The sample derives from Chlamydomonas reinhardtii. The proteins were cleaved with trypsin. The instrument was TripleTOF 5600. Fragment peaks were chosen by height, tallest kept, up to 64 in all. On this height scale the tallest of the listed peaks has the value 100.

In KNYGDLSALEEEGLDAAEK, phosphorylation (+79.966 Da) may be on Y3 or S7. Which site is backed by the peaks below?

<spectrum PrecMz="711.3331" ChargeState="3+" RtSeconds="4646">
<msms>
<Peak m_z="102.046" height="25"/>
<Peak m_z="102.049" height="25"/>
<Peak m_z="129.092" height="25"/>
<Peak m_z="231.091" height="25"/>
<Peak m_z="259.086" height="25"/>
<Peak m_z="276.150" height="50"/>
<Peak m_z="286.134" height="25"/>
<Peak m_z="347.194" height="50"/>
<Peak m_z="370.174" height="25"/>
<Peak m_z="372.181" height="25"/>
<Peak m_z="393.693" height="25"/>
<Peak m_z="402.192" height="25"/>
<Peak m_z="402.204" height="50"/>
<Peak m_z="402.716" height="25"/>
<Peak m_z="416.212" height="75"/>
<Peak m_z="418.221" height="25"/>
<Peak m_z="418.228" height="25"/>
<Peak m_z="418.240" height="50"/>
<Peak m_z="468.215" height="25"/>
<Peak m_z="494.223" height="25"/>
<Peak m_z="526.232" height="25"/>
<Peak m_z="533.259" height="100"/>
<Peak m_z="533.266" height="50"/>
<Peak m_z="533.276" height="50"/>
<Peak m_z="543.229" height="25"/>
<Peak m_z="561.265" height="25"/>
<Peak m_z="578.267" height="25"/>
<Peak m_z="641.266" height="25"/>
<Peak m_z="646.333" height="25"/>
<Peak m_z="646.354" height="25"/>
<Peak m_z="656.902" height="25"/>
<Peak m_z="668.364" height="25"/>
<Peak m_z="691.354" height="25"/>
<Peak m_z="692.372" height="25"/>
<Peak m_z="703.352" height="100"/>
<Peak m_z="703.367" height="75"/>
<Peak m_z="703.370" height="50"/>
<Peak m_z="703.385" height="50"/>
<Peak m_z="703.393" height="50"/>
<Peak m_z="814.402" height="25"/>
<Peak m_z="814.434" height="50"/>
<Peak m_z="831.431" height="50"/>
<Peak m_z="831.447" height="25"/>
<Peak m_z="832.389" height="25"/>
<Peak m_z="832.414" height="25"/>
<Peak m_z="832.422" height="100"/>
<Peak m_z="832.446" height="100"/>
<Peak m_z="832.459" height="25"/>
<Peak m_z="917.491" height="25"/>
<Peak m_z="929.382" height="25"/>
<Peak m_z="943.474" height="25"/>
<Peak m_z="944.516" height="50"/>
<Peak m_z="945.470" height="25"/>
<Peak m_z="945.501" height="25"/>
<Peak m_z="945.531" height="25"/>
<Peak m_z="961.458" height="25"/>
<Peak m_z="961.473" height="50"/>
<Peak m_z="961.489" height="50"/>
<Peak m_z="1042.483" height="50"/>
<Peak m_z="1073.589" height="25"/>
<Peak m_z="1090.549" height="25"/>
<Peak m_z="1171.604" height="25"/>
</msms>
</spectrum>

A modification at S7 accounts for b5 at 578.267 and b6 at 691.354, whereas one at Y3 does not. S7 is the site: KNYGDLS[Phospho]ALEEEGLDAAEK.

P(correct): 0.90
Close rivals: KNY[Phospho]GDLSALEEEGLDAAEK - 0.10
Labelled peaks, assuming the first:
347.194 y3
416.212 b8-H3PO4²⁺
418.228 y4
533.259 y5
578.267 b5
646.333 y6
691.354 b6
703.367 y7
814.402 y8-H2O
832.414 y8
929.382 b8
961.458 y9
1042.483 b9